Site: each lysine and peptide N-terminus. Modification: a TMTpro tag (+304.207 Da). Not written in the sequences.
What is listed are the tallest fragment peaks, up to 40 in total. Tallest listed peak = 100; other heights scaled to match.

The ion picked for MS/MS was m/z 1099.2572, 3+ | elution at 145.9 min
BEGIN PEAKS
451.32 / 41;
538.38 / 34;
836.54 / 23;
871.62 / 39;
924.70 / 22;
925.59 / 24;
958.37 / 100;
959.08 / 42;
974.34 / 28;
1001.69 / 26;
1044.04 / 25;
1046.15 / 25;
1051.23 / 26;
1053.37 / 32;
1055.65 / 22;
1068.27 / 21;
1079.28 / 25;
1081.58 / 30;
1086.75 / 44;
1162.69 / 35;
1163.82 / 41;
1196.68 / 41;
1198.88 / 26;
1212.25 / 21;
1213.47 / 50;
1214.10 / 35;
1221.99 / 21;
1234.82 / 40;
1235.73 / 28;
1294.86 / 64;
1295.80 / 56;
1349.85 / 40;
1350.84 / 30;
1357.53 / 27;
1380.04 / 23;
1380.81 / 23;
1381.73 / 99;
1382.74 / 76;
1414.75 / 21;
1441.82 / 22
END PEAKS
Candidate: SGSLEFSIAGQPNDFFPVQVSFVSK 0.90
Chemical formula: C140[13C]14H233N31[15N]4O44
Monoisotopic mass: 3294.7422 Da
Share of listed intensity explained: 53%
Cleavages seen: 9 of 24
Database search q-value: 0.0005
From protein: Coatomer subunit delta (ARCN1, P48444)
Taxon: Homo sapiens
Interpreted peaks: y1 (451.32) | y2 (538.38) | y5 (871.62) | b6 (925.59) | y14^2+ (958.37) | b16^2+ (1001.69) | y7-NH3 (1081.58) | b19^2+ (1163.82) | b9 (1196.68) | b20^2+ (1213.47) | y9 (1294.86) | y9 13C (1295.80) | b23^2+ (1380.04) | b11 (1381.73) | b11 13C (1382.74) | y10 (1441.82)

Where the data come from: Sampled organism(s): Homo sapiens. Recorded for this sample: strain: HEK293T; material: cultured cells; extract: AHA-labelled newly synthesized proteins, streptavidin enrichment. Protein cleavage by trypsin. MS/MS on Orbitrap Fusion Lumos, fragmentation by CID. Expect fragment mass errors of up to 0.5 m/z.